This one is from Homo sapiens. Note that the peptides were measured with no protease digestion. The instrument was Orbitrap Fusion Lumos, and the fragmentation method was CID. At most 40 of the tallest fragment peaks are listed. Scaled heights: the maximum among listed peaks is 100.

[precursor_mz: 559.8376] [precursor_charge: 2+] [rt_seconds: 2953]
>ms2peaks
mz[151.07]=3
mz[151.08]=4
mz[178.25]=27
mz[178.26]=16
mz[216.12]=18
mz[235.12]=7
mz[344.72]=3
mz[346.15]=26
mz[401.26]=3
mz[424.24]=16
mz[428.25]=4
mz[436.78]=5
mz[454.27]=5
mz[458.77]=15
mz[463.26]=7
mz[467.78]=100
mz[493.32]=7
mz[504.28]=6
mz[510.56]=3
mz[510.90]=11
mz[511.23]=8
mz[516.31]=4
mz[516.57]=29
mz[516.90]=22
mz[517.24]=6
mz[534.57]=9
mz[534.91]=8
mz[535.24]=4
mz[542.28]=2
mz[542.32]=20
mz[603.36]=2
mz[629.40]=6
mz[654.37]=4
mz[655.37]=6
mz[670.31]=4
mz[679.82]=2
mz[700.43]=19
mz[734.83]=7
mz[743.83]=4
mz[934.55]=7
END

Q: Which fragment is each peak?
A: b8^2+ 436.78; y8-H2O^2+ 458.77; y8^2+ 467.78; b9^2+ 493.32; y4 516.31; b6 603.36; y5 629.40; y6 700.43; y8 934.55

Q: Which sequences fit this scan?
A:
1) ALPHAILRLD | secure, 99%

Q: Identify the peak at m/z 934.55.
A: The peak at m/z 934.55 comes from y8, that is, the last 8 residues (PHAILRLD), charge 1+.